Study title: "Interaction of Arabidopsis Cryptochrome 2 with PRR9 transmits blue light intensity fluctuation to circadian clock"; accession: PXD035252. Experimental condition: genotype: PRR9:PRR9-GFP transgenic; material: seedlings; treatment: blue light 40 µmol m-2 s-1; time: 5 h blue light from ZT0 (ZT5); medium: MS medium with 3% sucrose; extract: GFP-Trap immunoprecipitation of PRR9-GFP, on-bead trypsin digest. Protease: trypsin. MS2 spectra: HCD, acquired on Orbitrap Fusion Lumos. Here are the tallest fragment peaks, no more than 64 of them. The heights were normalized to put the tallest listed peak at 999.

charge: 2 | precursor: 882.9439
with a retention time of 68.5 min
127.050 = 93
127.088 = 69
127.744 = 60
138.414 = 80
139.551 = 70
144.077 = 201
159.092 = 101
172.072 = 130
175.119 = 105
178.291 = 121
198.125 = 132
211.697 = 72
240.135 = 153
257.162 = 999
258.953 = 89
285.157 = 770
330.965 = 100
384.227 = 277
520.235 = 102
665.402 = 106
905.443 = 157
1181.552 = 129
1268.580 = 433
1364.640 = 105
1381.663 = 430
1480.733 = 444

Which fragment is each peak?
ion	m/z
y1	175.119
y4	520.235
y7	905.443
y9	1181.552
y10	1268.580
y11	1381.663
y12	1480.733
b1	172.072
b2	285.157
b3	384.227
y11-NH3	1364.640
a1	144.077
a2	257.162

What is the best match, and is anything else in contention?
[+57.0215]-NIVISFEEQKEESR (probable)

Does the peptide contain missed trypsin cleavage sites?
Missed sites: 1, after K10.